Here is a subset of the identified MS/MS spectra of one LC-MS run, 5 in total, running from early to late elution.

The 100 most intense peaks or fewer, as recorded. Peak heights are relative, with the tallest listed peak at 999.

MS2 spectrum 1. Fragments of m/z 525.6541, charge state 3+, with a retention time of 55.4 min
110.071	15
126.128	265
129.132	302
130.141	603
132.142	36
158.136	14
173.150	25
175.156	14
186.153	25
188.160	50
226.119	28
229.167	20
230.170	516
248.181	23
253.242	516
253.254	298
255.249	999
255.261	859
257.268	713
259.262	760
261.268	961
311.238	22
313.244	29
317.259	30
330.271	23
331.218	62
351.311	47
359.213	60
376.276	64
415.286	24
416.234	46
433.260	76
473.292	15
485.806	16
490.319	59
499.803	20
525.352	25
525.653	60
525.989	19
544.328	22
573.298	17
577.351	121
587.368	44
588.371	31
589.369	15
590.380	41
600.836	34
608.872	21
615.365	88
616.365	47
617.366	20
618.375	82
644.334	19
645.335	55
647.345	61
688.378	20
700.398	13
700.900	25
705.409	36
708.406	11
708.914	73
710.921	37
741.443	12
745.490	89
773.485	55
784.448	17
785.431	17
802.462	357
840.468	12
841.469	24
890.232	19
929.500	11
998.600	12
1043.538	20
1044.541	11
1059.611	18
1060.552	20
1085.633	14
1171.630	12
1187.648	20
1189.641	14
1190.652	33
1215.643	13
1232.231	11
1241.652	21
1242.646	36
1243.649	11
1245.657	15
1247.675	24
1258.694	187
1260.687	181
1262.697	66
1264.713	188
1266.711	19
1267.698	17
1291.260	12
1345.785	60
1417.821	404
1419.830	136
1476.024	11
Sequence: [+229.1629]-EGK[+229.1629]PQSNK[+229.1629]
Posterior probability: 90%
Mods: a TMT 6/10/11-plex tag on the N-terminus, a TMT 6/10/11-plex tag on K3 and a TMT 6/10/11-plex tag on K8
What each peak is: 126.128 -> reporter, 129.132 -> reporter, 130.141 -> reporter, 230.170 -> whole tag, 331.218 -> a1, 359.213 -> b1, 376.276 -> y1, 416.234 -> b2, 473.292 -> y2-NH3, 490.319 -> y2, 499.803 -> b5^2+, 525.653 -> p^3+, 525.989 -> p^3+ isotope, 577.351 -> y3, 608.872 -> y7^2+, 688.378 -> y4-NH3, 705.409 -> y4, 745.490 -> a3, 773.485 -> b3, 784.448 -> y5-H2O, 785.431 -> y5-NH3, 802.462 -> y5, 998.600 -> b5, 1085.633 -> b6

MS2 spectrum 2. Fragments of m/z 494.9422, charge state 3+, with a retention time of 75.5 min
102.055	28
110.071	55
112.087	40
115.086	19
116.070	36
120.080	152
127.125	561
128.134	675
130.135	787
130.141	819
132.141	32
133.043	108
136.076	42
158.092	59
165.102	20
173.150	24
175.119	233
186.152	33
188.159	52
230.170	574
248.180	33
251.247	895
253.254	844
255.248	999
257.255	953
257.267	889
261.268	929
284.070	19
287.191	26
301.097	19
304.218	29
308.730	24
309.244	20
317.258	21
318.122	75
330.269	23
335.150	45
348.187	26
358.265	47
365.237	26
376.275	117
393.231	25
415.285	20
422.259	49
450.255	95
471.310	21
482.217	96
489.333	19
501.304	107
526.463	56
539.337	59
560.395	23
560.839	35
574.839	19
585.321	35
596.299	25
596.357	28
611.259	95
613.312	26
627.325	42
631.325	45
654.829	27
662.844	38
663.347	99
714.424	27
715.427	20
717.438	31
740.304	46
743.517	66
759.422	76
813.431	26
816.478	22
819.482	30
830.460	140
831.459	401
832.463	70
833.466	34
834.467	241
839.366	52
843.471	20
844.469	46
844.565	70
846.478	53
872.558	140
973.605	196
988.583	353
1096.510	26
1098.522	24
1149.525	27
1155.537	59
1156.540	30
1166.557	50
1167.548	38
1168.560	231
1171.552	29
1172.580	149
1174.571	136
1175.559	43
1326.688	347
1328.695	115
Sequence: [+229.1629]-GK[+229.1629]VEEFC[+57.0215]R
Posterior probability: 90%
Mods: a TMT 6/10/11-plex tag on the N-terminus, a TMT 6/10/11-plex tag on K2 and carbamidomethylation on C7
What each peak is: 102.055 -> E immonium, 112.087 -> R-NH3 immonium, 120.080 -> F immonium, 127.125 -> reporter, 128.134 -> reporter, 130.135 -> reporter, 130.141 -> reporter, 133.043 -> C(cam) immonium, 158.092 -> y1-NH3, 175.119 -> y1, 230.170 -> whole tag, 287.191 -> b1, 318.122 -> y2-NH3, 335.150 -> y2, 482.217 -> y3, 501.304 -> b5^2+, 574.839 -> b6^2+, 611.259 -> y4, 740.304 -> y5, 743.517 -> b3, 839.366 -> y6, 844.565 -> a4, 872.558 -> b4

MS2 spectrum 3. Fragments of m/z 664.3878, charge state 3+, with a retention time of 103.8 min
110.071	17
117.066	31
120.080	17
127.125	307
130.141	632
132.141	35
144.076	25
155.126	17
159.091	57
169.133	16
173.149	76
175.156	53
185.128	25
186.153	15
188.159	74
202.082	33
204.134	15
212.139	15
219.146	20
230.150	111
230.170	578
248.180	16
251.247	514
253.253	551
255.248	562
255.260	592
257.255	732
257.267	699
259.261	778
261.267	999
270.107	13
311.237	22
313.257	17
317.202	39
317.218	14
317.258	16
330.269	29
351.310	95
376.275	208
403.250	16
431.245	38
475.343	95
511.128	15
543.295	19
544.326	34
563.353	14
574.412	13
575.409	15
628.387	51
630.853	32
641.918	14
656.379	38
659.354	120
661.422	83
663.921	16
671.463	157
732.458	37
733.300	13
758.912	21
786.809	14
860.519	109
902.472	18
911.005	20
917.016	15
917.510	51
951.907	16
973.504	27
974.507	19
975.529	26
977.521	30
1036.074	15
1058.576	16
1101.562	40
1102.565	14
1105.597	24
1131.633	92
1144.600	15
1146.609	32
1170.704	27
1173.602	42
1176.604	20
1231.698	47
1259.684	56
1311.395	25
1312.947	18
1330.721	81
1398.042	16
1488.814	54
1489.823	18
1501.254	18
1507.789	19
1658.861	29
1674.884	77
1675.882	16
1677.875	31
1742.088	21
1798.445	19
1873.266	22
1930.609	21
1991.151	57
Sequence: [+229.1629]-SNLDK[+229.1629]DGAAWVK[+229.1629]
Posterior probability: 90%
Mods: a TMT 6/10/11-plex tag on the N-terminus, a TMT 6/10/11-plex tag on K5 and a TMT 6/10/11-plex tag on K12
What each peak is: 127.125 -> reporter, 130.141 -> reporter, 159.091 -> W immonium, 230.170 -> whole tag, 317.202 -> b1, 376.275 -> y1, 403.250 -> a2, 431.245 -> b2, 475.343 -> y2, 544.326 -> b3, 659.354 -> b4, 661.422 -> y3, 732.458 -> y4, 758.912 -> b10^2+, 860.519 -> y6, 975.529 -> y7, 1131.633 -> b6, 1231.698 -> a8, 1259.684 -> b8, 1330.721 -> b9, 1991.151 -> p

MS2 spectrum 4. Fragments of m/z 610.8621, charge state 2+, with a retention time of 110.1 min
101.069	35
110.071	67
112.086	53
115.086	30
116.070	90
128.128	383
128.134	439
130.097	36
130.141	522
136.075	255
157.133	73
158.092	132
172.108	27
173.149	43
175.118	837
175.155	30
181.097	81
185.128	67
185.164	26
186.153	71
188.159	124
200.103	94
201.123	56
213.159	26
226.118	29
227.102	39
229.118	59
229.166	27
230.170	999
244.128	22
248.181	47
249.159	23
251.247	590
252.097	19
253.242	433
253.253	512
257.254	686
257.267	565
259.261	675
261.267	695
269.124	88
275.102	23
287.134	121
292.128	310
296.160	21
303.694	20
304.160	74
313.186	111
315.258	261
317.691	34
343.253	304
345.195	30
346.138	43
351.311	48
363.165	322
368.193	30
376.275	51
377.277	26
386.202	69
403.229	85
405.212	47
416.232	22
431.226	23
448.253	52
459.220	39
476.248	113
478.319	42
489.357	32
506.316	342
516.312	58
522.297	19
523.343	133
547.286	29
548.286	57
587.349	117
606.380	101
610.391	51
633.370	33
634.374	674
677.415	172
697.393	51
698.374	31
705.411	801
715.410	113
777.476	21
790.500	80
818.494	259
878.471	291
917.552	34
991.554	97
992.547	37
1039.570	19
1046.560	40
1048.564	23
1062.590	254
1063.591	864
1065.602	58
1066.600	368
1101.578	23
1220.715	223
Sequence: [+229.1629]-LYQAIVER
Posterior probability: 99%
Mods: a TMT 6/10/11-plex tag on the N-terminus
What each peak is: 101.069 -> Q immonium, 112.086 -> R-NH3 immonium, 128.128 -> reporter, 128.134 -> reporter, 130.141 -> reporter, 136.075 -> Y immonium, 158.092 -> y1-NH3, 175.118 -> y1, 230.170 -> whole tag, 287.134 -> y2-NH3, 304.160 -> y2, 313.186 -> internal QAI, 315.258 -> a1, 343.253 -> b1, 363.165 -> internal YQA, 386.202 -> y3-NH3, 403.229 -> y3, 431.226 -> y7-NH3^2+, 476.248 -> internal YQAI, 478.319 -> a2, 506.316 -> b2, 516.312 -> y4, 587.349 -> y5, 606.380 -> a3, 634.374 -> b3, 677.415 -> a4, 697.393 -> y6-H2O, 698.374 -> y6-NH3, 705.411 -> b4, 715.410 -> y6, 790.500 -> a5, 818.494 -> b5, 878.471 -> y7, 1220.715 -> p

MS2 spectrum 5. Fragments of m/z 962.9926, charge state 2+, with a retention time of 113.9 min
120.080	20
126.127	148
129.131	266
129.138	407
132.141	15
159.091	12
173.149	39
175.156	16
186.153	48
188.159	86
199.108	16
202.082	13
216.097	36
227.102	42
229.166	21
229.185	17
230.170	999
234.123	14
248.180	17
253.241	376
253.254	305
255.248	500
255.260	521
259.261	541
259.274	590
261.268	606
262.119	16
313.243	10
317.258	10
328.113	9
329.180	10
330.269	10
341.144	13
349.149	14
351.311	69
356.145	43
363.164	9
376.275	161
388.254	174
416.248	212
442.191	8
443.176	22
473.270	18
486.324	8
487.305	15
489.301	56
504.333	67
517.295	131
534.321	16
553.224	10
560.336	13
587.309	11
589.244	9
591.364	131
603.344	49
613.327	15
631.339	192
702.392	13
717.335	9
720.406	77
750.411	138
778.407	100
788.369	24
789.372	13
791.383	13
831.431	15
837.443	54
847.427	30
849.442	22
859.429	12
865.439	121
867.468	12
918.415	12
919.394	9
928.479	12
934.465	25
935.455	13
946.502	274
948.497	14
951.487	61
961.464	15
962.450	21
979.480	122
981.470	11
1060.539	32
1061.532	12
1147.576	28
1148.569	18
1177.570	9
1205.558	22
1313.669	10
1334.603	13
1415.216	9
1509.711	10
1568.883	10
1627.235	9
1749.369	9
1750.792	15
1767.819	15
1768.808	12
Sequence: [+229.1629]-WTNFSNPEESQK[+229.1629]
Posterior probability: 99%
Mods: a TMT 6/10/11-plex tag on the N-terminus and a TMT 6/10/11-plex tag on K12
What each peak is: 120.080 -> F immonium, 126.127 -> reporter, 129.131 -> reporter, 129.138 -> reporter, 159.091 -> W immonium, 230.170 -> whole tag, 341.144 -> internal NPE, 349.149 -> internal NFS, 356.145 -> internal PEE, 363.164 -> internal TNF, 376.275 -> y1, 388.254 -> a1, 416.248 -> b1, 443.176 -> internal PEES, 486.324 -> y2-H2O, 487.305 -> y2-NH3, 489.301 -> a2, 504.333 -> y2, 517.295 -> b2, 591.364 -> y3, 603.344 -> a3, 613.327 -> b3-H2O, 631.339 -> b3, 702.392 -> y4-H2O, 720.406 -> y4, 750.411 -> a4, 778.407 -> b4, 831.431 -> y5-H2O, 837.443 -> a5, 847.427 -> b5-H2O, 849.442 -> y5, 865.439 -> b5, 946.502 -> y6, 951.487 -> a6, 979.480 -> b6, 1060.539 -> y7, 1147.576 -> y8

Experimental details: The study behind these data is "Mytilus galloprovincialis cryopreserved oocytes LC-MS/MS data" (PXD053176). The sample analysed here came from Mytilus galloprovincialis. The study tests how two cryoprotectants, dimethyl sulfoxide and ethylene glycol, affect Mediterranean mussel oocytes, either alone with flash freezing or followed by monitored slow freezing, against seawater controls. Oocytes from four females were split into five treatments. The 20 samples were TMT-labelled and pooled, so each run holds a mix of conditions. The sample: material: oocytes; multiplexed conditions: seawater control, DMSO 1.5 M, ethylene glycol 1.5 M, each cryoprotectant with flash freezing or monitored slow freezing; fraction: 5. Digestion: trypsin. Acquisition instrument: LTQ Orbitrap Elite.